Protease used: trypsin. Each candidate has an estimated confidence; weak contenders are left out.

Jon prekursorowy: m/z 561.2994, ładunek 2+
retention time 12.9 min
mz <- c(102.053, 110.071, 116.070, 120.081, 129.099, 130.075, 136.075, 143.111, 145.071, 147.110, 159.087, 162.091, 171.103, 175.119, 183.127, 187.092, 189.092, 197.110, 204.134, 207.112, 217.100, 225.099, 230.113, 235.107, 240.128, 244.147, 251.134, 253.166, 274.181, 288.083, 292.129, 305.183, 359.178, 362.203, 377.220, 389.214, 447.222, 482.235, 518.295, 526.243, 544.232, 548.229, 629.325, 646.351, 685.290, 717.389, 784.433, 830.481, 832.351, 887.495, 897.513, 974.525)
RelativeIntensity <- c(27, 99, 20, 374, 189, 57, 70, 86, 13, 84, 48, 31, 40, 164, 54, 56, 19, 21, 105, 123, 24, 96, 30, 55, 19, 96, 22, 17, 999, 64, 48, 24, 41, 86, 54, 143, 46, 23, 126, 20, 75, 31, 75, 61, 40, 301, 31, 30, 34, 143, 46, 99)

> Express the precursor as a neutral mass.
The neutral mass is 1120.584 Da, from (m/z − 1.00728) × 2.

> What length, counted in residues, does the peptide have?
Residues: 12.

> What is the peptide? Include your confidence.
FSGIAQGVGTGK
Assignment confidence: 99%

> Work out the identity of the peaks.
mz,ion
120.081,imm(F)
717.389,y8
887.495,y10
518.295,y6
207.112,a2
204.134,y2
974.525,y11
362.203,y4
147.110,y1
629.325,y7-17
646.351,y7
235.107,b2
292.129,b3
830.481,y9
305.183,y3
217.100,b2-18
251.134,y6-17^2

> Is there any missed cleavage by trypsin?
Count: 0.

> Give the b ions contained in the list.
b2 and b3.